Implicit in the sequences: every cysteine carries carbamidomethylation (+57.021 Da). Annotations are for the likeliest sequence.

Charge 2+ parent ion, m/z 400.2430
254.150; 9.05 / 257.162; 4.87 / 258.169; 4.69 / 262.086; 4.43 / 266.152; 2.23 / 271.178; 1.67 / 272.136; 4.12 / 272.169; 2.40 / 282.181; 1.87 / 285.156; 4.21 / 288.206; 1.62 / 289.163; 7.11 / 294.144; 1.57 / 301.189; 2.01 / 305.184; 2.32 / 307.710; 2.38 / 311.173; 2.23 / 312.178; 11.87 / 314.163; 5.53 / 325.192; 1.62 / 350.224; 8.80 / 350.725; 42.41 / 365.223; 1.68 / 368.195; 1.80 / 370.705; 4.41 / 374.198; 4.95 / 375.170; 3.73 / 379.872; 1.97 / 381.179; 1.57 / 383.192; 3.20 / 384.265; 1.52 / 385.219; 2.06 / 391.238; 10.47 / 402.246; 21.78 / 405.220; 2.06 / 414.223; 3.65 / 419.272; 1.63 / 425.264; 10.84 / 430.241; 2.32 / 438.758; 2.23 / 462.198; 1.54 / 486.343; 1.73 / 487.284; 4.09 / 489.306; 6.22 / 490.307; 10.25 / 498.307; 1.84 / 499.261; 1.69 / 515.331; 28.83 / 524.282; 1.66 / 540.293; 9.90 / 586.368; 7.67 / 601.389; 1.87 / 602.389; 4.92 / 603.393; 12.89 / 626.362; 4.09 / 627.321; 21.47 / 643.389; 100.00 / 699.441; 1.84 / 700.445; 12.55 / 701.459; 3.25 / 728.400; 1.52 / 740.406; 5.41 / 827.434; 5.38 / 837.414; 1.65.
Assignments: 289.163 [y2 +NR], 402.246 [y3 +L], 515.331 [y4 +L], 258.169 [y4++], 586.368 [y5 +A], 643.389 [y6 +G], 285.156 [b4], 272.136 [y2-NH3], 385.219 [y3-NH3], 498.307 [y4-NH3], 626.362 [y6-NH3], 257.162 [a4], 391.238 [p-H2O++]
Ranked matches:
1. GVGALLNR | 0.98
Mods: none
Monoisotopic mass: 798.4712 Da
Precursor error: +0.3 ppm
Intensity explained: 44%
Bond coverage: 5 of 7
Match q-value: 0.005
Protein match: Glutamate--cysteine ligase (MXAN_5806, Q1D080)
Protein positions: 59-66
Precursor neutral mass: 798.471 Da
Order not fixed by the main ion series: G1-V2, N7-R8
Likely co-fragmented peptide: M(+15.99)NLSLSDLHR/3 at m/z 401.20, with 262.086 [b2], 312.178 [y2], 375.170 [b3], 425.264 [y3], 540.293 [y4], 627.321 [y5], 740.406 [y6], 827.434 [y7]

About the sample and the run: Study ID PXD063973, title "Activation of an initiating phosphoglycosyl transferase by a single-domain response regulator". Organism: Myxococcus xanthus DK 1622. The sample: strain: DK1622 background; material: cells. The proteins were cleaved with trypsin. The measurements used Orbitrap Exploris 480 as the mass spectrometer and HCD for fragmentation.